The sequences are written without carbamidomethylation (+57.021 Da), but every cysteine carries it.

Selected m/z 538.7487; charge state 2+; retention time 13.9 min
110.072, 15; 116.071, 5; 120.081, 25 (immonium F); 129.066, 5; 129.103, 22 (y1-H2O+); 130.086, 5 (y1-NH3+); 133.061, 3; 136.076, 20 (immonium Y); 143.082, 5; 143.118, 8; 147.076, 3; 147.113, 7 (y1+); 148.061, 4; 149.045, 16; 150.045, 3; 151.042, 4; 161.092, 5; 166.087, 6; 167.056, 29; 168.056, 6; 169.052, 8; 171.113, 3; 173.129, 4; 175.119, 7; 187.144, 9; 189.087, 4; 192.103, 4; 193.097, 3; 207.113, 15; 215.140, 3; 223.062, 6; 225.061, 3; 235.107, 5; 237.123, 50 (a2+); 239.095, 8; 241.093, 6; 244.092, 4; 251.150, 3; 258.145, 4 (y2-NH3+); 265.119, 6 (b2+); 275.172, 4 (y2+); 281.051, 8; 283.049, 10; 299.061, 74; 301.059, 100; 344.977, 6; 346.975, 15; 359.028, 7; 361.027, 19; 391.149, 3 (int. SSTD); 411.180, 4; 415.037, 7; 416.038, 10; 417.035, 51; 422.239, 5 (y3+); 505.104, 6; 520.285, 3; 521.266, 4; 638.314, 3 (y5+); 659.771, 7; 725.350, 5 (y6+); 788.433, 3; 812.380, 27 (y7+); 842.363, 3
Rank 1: TYSSTDFQK
Reliability: 0.90
Mass error: +0.6 ppm
Intensity explained: 25%
Backbone bonds with an ion: 6 of 8
From protein: Coatomer subunit beta (SEC26, P41810)
Protein positions: 22-30
Stretches of unproven order: T1-Y2, T5-D6

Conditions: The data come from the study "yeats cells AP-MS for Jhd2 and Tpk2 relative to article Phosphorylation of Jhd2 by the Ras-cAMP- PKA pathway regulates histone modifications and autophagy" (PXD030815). The sample was obtained from Saccharomyces cerevisiae. Sample details: material: affinity-purified protein complexes from cell lysate; medium: YPD rich medium; time: grown to OD600 1.0; extract: anti-FLAG or IgG bead affinity purification, on-bead trypsin digest. The protease here was trypsin. Fragmentation by HCD; spectra measured on Q Exactive HF.